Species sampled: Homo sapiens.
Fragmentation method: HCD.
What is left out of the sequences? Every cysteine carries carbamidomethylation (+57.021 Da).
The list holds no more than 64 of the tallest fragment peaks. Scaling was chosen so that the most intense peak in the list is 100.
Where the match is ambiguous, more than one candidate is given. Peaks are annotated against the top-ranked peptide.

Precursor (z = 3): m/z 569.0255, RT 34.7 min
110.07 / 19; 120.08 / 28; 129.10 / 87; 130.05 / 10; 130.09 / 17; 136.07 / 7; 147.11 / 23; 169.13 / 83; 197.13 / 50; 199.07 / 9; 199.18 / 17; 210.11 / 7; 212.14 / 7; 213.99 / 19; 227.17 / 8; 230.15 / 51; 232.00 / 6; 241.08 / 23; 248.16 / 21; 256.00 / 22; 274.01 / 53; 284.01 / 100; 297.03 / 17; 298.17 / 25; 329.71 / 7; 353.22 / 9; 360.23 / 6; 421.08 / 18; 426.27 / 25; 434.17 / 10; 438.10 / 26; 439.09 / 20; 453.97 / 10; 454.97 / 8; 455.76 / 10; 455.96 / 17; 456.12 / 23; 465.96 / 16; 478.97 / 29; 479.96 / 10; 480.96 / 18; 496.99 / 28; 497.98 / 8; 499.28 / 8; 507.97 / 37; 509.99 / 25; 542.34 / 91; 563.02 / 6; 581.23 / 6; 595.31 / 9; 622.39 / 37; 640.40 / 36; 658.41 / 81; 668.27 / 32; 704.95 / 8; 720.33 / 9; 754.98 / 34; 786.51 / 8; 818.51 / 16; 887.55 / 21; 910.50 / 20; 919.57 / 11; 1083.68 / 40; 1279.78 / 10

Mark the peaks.
147.11 -> y1 +K; 248.16 -> y2 +T; 658.41 -> y6; 329.71 -> y6^2+; 786.51 -> y7 +K; 887.55 -> y8 +T; 1083.68 -> y10 +PV; 542.34 -> y10^2+; 1279.78 -> y12 +PV; 640.40 -> y12^2+; 754.98 -> y14^2+ +TK; 197.13 -> b2 +PV; 298.17 -> b3 +T; 426.27 -> b4 +K; 622.39 -> b6 +PV; 360.23 -> b7^2+ +P; 818.51 -> b8 +V; 919.57 -> b9 +T; 129.10 -> y1-H2O; 130.09 -> y1-NH3; 230.15 -> y2-H2O; 169.13 -> a2; 563.02 -> parent-H2O^3+

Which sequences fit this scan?
PVTKPVPVTKPITVTK - 99%